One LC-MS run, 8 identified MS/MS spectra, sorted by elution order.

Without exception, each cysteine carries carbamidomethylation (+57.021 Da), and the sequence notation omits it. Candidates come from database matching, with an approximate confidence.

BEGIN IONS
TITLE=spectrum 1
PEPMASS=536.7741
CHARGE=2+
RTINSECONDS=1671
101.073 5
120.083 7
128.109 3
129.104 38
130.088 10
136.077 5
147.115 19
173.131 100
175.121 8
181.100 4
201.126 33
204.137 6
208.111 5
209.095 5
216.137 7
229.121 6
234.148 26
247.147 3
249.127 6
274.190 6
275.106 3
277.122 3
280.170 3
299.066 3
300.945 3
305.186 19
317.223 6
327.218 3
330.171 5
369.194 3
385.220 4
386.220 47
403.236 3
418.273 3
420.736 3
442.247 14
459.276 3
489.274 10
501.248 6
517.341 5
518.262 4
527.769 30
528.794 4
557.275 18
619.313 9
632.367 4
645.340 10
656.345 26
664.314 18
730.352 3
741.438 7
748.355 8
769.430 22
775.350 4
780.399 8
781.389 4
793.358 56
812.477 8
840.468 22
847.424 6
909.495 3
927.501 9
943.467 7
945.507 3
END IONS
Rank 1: QPVETDEVR 90%
Formula: C44H73N13O18; Error: +13.0 ppm; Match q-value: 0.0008; Protein match: Phosphomannomutase/phosphoglucomutase (RAK27_15555, A0AAW9K5Q0); Protein's organism: Carnobacterium maltaromaticum; Order not fixed by the main ion series: Q1-P2
Assignments: 175.121 y1 | 274.190 y2 | 403.236 y3 | 518.262 y4 | 619.313 y5 | 748.355 y6 | 847.424 y7 | 385.220 y3-18 | 208.111 b2-18 | 209.095 b2-17 | 101.073 a1 | 527.769 prec-18^2+
Likely interfering peptide: RAVNDVIASK/2 at m/z 536.82, with 147.115 y1 | 234.148 y2 | 305.186 y3 | 327.218 b3 | 418.273 y4 | 517.341 y5 | 632.367 y6

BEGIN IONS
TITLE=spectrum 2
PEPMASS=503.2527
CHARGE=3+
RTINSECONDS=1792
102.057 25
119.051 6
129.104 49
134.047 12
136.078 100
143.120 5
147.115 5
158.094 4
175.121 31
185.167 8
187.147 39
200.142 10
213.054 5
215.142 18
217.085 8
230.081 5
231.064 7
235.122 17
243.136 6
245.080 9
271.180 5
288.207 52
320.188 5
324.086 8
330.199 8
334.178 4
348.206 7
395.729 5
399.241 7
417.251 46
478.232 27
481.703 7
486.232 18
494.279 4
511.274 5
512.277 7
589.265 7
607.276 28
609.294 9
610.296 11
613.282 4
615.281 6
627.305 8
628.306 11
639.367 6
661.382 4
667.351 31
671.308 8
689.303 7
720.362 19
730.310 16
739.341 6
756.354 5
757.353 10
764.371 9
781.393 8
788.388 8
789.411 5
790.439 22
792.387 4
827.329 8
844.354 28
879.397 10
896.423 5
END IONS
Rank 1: NEKDTTVLESTDR 90%
Formula: C60H102N18O27; Error: +13.3 ppm; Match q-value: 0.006; Protein match: Oxygen-insensitive NADPH nitroreductase (nfsA, A0AAW9JWX4); Protein's organism: Carnobacterium maltaromaticum; Order not fixed by the main ion series: N1-V7, S10-D12
Assignments: 175.121 y1 | 478.232 y4 | 607.276 y5 | 720.362 y6 | 788.388 b7 | 158.094 y1-17 | 589.265 y5-18 | 671.308 b6-18 | 102.057 imm E
Likely interfering peptide: AKGNDEDNYSELR/3 at m/z 504.24, with 200.142 b2 | 288.207 y2 | 417.251 y3 | 615.281 b6 | 667.351 y5 | 730.310 b7 | 781.393 y6 | 844.354 b8 | 896.423 y7

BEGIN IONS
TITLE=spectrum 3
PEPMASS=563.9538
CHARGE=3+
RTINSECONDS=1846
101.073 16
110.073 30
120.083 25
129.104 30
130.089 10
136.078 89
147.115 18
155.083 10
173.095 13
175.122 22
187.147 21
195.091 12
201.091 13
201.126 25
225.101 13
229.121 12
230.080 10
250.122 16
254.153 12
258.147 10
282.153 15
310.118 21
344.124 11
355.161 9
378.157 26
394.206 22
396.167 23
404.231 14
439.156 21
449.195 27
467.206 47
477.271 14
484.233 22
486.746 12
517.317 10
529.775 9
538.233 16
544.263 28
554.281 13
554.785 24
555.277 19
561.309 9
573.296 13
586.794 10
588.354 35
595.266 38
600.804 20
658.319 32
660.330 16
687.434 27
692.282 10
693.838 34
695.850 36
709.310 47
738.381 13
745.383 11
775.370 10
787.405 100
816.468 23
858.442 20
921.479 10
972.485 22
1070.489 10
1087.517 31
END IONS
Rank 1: EAVAFNHYGKPEAEK 99%
Formula: C76H112N20O24; Error: +14.0 ppm; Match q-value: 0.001; Order not fixed by the main ion series: E1-A2, Y8-K10, P11-E14
Assignments: 147.115 y1 | 573.296 y5 | 921.479 y8 | 529.775 y9^2+ | 586.794 y10^2+ | 660.330 y11^2+ | 695.850 y12^2+ | 745.383 y13^2+ | 201.091 b2 | 129.104 y1-18 | 130.089 y1-17 | 258.147 y2-18 | 173.095 a2 | 110.073 imm H | 120.083 imm F | 136.078 imm Y

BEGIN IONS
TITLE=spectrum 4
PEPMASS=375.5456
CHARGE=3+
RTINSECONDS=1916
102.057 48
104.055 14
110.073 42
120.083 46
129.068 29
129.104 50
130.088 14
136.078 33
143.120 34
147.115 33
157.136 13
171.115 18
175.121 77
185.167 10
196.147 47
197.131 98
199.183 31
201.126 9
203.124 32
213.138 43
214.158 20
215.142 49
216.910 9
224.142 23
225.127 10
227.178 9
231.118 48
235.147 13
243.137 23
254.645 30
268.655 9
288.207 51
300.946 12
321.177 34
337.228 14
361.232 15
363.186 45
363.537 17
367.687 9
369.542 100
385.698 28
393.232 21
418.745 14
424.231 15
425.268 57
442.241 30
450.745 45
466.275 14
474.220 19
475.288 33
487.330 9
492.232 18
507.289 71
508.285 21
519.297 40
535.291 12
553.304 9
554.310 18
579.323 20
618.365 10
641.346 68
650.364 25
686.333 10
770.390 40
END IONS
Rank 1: QIIESEHLR 99%
Formula: C48H81N15O16; Error: +14.6 ppm; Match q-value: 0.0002; Protein match: Guanylate kinase (gmk, A0AAW9K6Q4); Protein's organism: Carnobacterium maltaromaticum; Order not fixed by the main ion series: Q1-I2
Assignments: 175.121 y1 | 288.207 y2 | 425.268 y3 | 213.138 y3^2+ | 554.310 y4 | 641.346 y5 | 321.177 y5^2+ | 770.390 y6 | 385.698 y6^2+ | 442.241 y7^2+ | 268.655 y4-18^2+ | 224.142 b2-18 | 225.127 b2-17 | 337.228 b3-18 | 466.275 b4-18 | 553.304 b5-18 | 214.158 a2 | 369.542 prec-18^3+ | 102.057 imm E | 110.073 imm H

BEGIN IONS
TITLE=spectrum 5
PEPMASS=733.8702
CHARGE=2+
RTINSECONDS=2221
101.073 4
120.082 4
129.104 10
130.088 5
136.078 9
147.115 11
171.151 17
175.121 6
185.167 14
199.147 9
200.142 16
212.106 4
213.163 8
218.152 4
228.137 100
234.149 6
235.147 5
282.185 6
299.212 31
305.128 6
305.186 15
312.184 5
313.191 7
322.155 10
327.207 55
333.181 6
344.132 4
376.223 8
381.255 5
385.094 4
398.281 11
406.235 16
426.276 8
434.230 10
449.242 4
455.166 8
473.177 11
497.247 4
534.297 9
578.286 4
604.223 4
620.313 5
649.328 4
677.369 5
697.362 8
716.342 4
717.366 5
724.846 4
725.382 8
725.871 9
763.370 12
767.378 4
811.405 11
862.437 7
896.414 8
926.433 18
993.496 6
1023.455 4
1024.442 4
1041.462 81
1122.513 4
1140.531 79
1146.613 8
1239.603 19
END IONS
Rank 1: GGIVVDDNYQTSAK 99%
Formula: C62H99N17O24; Error: +14.3 ppm; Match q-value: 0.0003; Protein match: FAD-dependent oxidoreductase (RAK27_05870, A0AAW9JRE2); Protein's organism: Carnobacterium maltaromaticum; Order not fixed by the main ion series: G1-I3
Assignments: 147.115 y1 | 218.152 y2 | 305.186 y3 | 406.235 y4 | 534.297 y5 | 697.362 y6 | 811.405 y7 | 926.433 y8 | 1041.462 y9 | 1140.531 y10 | 1239.603 y11 | 228.137 b3 | 327.207 b4 | 426.276 b5 | 129.104 y1-18 | 130.088 y1-17 | 1023.455 y9-18 | 1024.442 y9-17 | 1122.513 y10-18 | 200.142 a3 | 299.212 a4 | 398.281 a5 | 171.151 VV-28 internal | 185.167 IV-28 internal | 199.147 VV internal | 213.163 IV internal | 101.073 imm Q | 136.078 imm Y

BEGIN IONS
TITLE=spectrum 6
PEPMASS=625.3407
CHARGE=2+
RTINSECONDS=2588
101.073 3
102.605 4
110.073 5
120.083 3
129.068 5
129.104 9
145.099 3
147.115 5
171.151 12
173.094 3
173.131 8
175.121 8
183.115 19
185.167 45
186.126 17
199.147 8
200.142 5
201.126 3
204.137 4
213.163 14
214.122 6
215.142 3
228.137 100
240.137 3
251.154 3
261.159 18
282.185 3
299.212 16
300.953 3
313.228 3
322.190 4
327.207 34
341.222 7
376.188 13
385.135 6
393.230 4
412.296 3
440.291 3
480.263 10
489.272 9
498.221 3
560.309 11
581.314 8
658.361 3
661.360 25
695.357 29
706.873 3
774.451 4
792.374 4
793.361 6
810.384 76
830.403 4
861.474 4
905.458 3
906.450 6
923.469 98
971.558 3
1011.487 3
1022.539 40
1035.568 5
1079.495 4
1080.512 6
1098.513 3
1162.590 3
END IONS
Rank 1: GAVVIDNTSAFR 99%
Formula: C54H88N16O18; Error: +16.5 ppm; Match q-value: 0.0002; Protein match: Aspartate-semialdehyde dehydrogenase (asd, A0AAW9JXM8); Protein's organism: Carnobacterium maltaromaticum; Order not fixed by the main ion series: G1-A2
Assignments: 175.121 y1 | 322.190 y2 | 393.230 y3 | 480.263 y4 | 581.314 y5 | 695.357 y6 | 810.384 y7 | 923.469 y8 | 1022.539 y9 | 129.068 b2 | 228.137 b3 | 327.207 b4 | 440.291 b5 | 792.374 y7-18 | 793.361 y7-17 | 905.458 y8-18 | 906.450 y8-17 | 101.073 a2 | 200.142 a3 | 299.212 a4 | 412.296 a5 | 171.151 VV-28 internal | 185.167 VI-28 internal | 199.147 VV internal | 213.163 VI internal | 120.083 imm F

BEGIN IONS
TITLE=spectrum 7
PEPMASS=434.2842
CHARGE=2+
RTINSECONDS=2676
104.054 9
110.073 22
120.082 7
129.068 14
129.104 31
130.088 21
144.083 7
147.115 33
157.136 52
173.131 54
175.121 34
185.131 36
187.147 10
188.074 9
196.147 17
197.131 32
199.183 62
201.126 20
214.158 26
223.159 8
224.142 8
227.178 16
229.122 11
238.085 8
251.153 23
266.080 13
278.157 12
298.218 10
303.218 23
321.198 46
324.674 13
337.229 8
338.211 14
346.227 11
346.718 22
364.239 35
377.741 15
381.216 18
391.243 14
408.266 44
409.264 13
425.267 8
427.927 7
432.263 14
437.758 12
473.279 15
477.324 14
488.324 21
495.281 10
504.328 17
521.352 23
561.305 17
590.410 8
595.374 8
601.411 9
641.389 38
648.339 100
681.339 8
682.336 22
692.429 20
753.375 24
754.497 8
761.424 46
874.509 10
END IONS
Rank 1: LLHLLMK 99%
Formula: C41H74N10O8S; Error: +14.6 ppm; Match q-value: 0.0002; Order not fixed by the main ion series: none
Assignments: 147.115 y1 | 278.157 y2 | 391.243 y3 | 504.328 y4 | 641.389 y5 | 321.198 y5^2+ | 377.741 y6^2+ | 227.178 b2 | 364.239 b3 | 477.324 b4 | 590.410 b5 | 129.104 y1-18 | 130.088 y1-17 | 346.227 b3-18 | 199.183 a2 | 495.281 HLLM internal | 104.054 imm M | 110.073 imm H

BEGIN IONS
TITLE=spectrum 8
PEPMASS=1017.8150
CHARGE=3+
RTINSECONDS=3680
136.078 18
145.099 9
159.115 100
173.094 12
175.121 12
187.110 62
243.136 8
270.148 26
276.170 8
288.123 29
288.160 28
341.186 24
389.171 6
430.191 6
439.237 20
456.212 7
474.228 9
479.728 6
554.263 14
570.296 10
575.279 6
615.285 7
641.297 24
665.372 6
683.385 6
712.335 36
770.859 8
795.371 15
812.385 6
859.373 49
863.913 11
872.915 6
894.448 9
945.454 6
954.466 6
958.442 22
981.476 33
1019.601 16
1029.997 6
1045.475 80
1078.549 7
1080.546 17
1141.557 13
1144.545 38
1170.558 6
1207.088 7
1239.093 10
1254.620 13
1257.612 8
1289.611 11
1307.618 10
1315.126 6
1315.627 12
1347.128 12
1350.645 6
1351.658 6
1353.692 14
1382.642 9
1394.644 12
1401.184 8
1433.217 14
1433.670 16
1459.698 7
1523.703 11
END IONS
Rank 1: SVTADTGM(ox)DVLTHAIESYVSVM(ox)ASDYTR 99%
Formula: C128H203N33O49S2; Error: +12.5 ppm; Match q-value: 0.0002; Order not fixed by the main ion series: S1-V2, G7-V10, L11-I15
Assignments: 175.121 y1 | 276.170 y2 | 439.237 y3 | 554.263 y4 | 641.297 y5 | 712.335 y6 | 859.373 y7 | 430.191 y7^2+ | 958.442 y8 | 479.728 y8^2+ | 1045.475 y9 | 1144.545 y10 | 1307.618 y11 | 1394.644 y12 | 1523.703 y13 | 1029.997 y18^2+ | 1239.093 y22^2+ | 1289.611 y23^2+ | 1347.128 y24^2+ | 1382.642 y25^2+ | 187.110 b2 | 288.160 b3 | 474.228 b5 | 575.279 b6 | 872.915 b17^2+ | 1170.558 b22^2+ | 795.371 y7-64 | 894.448 y8-64 | 981.476 y9-64 | 1080.546 y10-64 | 1459.698 y13-64 | 1207.088 y22-64^2+ | 1257.612 y23-64^2+ | 1315.126 y24-64^2+ | 1350.645 y25-64^2+ | 270.148 b3-18 | 341.186 b4-18 | 456.212 b5-18 | 1351.658 b14-64 | 863.913 b17-18^2+ | 945.454 b18-18^2+ | 159.115 a2 | 145.099 TA-28 internal | 173.094 TA internal | 243.136 IE internal | 288.123 TAD internal | 389.171 TADT internal | 136.078 imm Y | 1315.627 y24-64^2+ M+1
Likely interfering peptide: IAAGADAIVLDVTTGDGAFMK/2 at m/z 1018.54, with 570.296 b7 | 683.385 b8 | 1254.620 y12 | 1353.692 y13

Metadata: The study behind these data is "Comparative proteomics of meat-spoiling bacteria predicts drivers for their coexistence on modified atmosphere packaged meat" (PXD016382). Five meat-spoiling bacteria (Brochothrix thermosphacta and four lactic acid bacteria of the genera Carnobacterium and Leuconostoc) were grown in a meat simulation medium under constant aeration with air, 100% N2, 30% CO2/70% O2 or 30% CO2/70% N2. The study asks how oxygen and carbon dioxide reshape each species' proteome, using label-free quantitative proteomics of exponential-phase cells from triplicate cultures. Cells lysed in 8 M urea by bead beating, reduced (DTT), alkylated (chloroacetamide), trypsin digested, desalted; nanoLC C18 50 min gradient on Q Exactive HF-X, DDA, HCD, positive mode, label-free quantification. The proteins were cleaved with trypsin. Recorded with HCD fragmentation (instrument: Q Exactive HF-X).